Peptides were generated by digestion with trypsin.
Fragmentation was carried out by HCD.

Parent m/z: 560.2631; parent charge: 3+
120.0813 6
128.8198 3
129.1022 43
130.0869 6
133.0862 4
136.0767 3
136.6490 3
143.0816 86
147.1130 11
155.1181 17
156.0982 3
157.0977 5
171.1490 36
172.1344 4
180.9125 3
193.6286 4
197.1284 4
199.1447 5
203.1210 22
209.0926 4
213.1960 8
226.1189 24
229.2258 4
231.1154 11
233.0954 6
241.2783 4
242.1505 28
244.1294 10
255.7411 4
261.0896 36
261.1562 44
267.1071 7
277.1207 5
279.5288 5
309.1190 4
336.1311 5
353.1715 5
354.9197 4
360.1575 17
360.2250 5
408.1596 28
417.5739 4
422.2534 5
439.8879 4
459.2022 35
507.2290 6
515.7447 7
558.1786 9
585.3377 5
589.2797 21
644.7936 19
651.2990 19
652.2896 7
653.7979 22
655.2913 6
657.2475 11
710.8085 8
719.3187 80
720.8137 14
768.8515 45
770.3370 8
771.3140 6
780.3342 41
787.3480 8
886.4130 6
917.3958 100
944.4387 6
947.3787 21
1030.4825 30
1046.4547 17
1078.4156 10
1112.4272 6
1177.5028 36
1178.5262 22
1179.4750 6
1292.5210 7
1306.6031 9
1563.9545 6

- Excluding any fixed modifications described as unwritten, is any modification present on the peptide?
  Yes, specifically carbamylation on the N-terminus and carbamidomethylation on C9.

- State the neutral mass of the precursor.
  Result 1677.767 Da; calc: (m/z − 1.00728) × 3.

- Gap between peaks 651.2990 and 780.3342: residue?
  The residue matching the gap of 129.0352 is glutamate (E), residue mass 129.0426.

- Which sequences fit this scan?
  [Carbamyl]-VVMEFLHEC[Carbamidomethyl]MVNK, secure

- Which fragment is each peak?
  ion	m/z
y1	147.1130
y2	261.1562
y3	360.2250
y5	651.2990
y6	780.3342
y7	917.3958
y7 2+	459.2022
y8	1030.4825
y8 2+	515.7447
y9 2+	589.2797
y10	1306.6031
y10 2+	653.7979
y11 2+	719.3187
y12 2+	768.8515
b1	143.0816
b2	242.1505
y1-H2O	129.1022
y1-NH3	130.0869
y2-NH3	244.1294
y8-NH3 2+	507.2290
y10-H2O 2+	644.7936
y11-NH3 2+	710.8085
int VM-CO	203.1210
int VM	231.1154
int ME-CO	233.0954
int ME	261.0896
int HE	267.1071
int EF	277.1207
int VME	360.1575
int MEF	408.1596
int HEC[Carbamidomethyl]M	558.1786
Imm-F	120.0813